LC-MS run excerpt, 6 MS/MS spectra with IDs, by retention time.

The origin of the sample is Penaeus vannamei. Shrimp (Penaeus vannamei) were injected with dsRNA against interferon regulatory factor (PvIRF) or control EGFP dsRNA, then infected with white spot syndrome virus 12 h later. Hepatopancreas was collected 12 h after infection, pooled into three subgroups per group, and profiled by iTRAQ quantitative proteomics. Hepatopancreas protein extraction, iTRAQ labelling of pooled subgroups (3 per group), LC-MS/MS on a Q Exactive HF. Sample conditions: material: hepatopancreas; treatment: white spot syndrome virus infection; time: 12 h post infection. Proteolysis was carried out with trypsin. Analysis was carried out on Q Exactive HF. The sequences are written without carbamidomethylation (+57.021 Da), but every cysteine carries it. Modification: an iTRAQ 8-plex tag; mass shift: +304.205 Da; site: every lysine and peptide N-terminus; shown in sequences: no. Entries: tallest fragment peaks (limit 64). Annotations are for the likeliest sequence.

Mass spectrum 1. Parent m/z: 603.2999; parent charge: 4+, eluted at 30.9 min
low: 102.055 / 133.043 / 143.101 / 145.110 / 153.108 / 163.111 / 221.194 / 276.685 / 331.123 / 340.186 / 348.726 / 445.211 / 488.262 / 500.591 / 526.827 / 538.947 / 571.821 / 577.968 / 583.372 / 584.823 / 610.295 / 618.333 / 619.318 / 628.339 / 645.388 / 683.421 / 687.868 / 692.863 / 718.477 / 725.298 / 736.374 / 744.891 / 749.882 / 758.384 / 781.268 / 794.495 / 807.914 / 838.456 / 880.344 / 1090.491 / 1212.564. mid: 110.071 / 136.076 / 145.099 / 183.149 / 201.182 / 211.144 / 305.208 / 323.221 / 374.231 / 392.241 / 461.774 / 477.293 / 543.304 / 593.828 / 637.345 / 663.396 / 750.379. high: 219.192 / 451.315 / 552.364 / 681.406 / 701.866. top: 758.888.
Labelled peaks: 663.396 (b6²⁺) | 136.076 (Y immonium) | 477.293 (b3²⁺) | 526.827 (b4²⁺) | 102.055 (E immonium) | 583.372 (b5²⁺) | 610.295 (y6) | 133.043 (C(cam) immonium) | 807.914 (b8²⁺)
Proposed sequence: TKDVICECADGYAGSR
Probability correct: 0.90
Chemical formula: C86[13C]14H164N28[15N]2O34S2 | Precursor error: -7.2 ppm | Explained intensity: 10% | Backbone bonds with an ion: 6 of 15 | Observed mass: 2409.170 Da

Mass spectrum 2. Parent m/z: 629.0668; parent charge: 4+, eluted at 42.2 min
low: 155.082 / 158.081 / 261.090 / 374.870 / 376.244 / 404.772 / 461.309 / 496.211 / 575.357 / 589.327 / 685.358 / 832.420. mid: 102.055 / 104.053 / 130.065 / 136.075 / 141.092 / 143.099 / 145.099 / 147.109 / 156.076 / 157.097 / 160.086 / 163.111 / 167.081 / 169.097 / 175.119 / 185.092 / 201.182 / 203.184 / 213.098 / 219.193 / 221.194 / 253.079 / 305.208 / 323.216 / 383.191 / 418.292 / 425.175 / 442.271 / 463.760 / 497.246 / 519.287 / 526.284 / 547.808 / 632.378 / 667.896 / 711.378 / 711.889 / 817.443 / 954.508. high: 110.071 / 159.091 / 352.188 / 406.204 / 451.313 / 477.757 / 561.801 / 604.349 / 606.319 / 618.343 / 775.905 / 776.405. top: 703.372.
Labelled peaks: 703.372 (y7) | 561.801 (b7²⁺) | 159.091 (W immonium) | 618.343 (b8²⁺) | 110.071 (H immonium) | 606.319 (y6) | 406.204 (y4) | 776.405 (b10²⁺ iso1) | 477.757 (b5²⁺) | 775.905 (b10²⁺) | 352.188 (y7²⁺) | 102.055 (E immonium) | 104.053 (M immonium) | 175.119 (y1) | 954.508 (b5) | 519.287 (y5) | 157.097 (internal-PS-CO) | 169.097 (internal-PA) | 817.443 (b4) | 526.284 (b6²⁺) | 185.092 (internal-PS) | 442.271 (b1) | 167.081 (internal-PS-H2O) | 711.378 (b9²⁺) | 374.870 (b7³⁺) | 832.420 (y8) | 261.090 (internal-EM) | 685.358 (y7-H2O)
Proposed sequence: HFVEHPAIWEMEPSLGSSR
Probability correct: 0.99
Chemical formula: C106[13C]7H169N30[15N]O32S | Precursor error: -3.8 ppm | Explained intensity: 57% | Backbone bonds with an ion: 14 of 18 | Observed mass: 2512.238 Da

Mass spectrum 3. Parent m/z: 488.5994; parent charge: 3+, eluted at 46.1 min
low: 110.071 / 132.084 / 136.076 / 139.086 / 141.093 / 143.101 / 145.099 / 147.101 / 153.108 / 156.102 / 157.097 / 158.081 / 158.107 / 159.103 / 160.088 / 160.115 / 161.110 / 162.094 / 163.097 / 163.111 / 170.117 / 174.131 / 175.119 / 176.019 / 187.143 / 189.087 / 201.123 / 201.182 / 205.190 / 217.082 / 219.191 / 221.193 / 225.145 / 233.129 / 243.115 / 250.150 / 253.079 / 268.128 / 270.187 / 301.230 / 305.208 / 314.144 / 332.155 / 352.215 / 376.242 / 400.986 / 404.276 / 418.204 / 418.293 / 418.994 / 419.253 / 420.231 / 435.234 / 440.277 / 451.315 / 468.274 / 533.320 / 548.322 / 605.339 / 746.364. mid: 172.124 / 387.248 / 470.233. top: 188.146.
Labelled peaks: 136.076 (Y immonium) | 605.339 (y5) | 746.364 (b3) | 435.234 (y3) | 175.119 (y1) | 468.274 (b1) | 418.204 (y3-NH3) | 440.277 (a1) | 548.322 (y4)
Proposed sequence: YYDLGLPYR
Probability correct: 0.90
Chemical formula: C63[13C]7H102N15[15N]O18 | Precursor error: +0.0 ppm | Explained intensity: 11% | Backbone bonds with an ion: 6 of 8 | Observed mass: 1462.776 Da

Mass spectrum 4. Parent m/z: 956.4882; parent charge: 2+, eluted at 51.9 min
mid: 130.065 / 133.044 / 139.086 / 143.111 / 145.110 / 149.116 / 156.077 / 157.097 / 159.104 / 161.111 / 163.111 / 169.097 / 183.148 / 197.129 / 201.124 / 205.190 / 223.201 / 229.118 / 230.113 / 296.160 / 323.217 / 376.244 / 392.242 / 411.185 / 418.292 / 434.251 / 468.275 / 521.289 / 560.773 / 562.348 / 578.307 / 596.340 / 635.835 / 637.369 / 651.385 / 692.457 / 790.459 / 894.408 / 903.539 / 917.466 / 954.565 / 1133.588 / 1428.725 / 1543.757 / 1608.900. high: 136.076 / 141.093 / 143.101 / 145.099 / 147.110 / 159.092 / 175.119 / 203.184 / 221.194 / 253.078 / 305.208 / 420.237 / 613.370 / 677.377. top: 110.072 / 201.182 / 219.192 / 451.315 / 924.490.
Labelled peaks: 924.490 (parent-CH4SO²⁺) | 420.237 (b1) | 175.119 (y1) | 613.370 (y5) | 954.565 (y8) | 596.340 (y5-NH3) | 392.242 (a1) | 894.408 (b5-CH4SO)
Proposed sequence: DM[Oxidation]FEDELVPVLER
Probability correct: 0.90
Chemical formula: C77[13C]7H134N19[15N]O28S | Precursor error: +0.8 ppm | Explained intensity: 16% | Backbone bonds with an ion: 4 of 12 | Observed mass: 1910.962 Da

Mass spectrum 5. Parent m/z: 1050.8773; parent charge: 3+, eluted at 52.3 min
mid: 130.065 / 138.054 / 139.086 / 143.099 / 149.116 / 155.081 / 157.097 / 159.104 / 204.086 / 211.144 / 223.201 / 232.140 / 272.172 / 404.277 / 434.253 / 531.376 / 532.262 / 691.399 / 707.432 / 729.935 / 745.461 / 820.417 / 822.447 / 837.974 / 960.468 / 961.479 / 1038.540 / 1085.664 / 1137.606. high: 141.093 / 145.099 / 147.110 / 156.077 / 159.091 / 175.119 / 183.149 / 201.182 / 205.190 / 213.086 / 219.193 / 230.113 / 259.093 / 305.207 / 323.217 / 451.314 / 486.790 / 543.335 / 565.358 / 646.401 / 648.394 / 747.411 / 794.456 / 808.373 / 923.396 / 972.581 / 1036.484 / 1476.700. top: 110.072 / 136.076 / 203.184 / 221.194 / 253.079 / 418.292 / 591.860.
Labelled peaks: 136.076 (Y immonium) | 110.072 (H immonium) | 418.292 (b1) | 591.860 (b8²⁺) | 648.394 (b9²⁺) | 794.456 (b11²⁺) | 486.790 (b6²⁺) | 175.119 (y1) | 1036.484 (y8) | 808.373 (y6) | 1476.700 (y12) | 543.335 (b7²⁺) | 923.396 (y7) | 972.581 (b6) | 837.974 (b12²⁺) | 729.935 (b10²⁺) | 532.262 (y4) | 1085.664 (b7) | 232.140 (y2)
Proposed sequence: LVRPSDLPIYESPDEVLDFEYHGR
Probability correct: 0.99
Chemical formula: C136[13C]7H216N35[15N]O44 | Precursor error: +3.9 ppm | Explained intensity: 33% | Backbone bonds with an ion: 14 of 23 | Observed mass: 3149.610 Da

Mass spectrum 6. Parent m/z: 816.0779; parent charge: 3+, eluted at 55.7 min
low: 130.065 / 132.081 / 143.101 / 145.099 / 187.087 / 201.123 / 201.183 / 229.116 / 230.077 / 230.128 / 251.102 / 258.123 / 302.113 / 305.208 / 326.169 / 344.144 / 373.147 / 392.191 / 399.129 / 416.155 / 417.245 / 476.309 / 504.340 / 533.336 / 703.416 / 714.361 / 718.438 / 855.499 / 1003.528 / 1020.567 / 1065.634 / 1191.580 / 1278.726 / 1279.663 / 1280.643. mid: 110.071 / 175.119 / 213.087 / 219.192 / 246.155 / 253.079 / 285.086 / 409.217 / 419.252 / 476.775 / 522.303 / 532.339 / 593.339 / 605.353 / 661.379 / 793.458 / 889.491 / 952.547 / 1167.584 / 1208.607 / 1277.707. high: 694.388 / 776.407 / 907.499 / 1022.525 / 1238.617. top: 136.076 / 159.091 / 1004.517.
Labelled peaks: 136.076 (Y immonium) | 1004.517 (b6) | 159.091 (W immonium) | 694.388 (y6) | 776.407 (b4) | 1022.525 (y9) | 1238.617 (b8) | 907.499 (y8) | 419.252 (b1) | 175.119 (y1) | 532.339 (b2) | 1167.584 (b7) | 1208.607 (y10) | 593.339 (y5) | 661.379 (b3) | 409.217 (y3) | 522.303 (y4) | 889.491 (b5) | 793.458 (y7) | 246.155 (y2) | 302.113 (internal-WD) | 229.116 (internal-DL) | 392.191 (y3-NH3) | 1191.580 (y10-NH3) | 504.340 (a2) | 201.123 (internal-VT) | 258.123 (internal-AW) | 416.155 (internal-WDN) | 344.144 (internal-DLD) | 230.077 (internal-DN) | 230.128 (internal-AW-CO)
Proposed sequence: NIEDLDYAWDNVTALYAR
Probability correct: 0.99
Chemical formula: C103[13C]7H164N27[15N]O35 | Precursor error: -0.0 ppm | Explained intensity: 73% | Backbone bonds with an ion: 17 of 17 | Observed mass: 2445.212 Da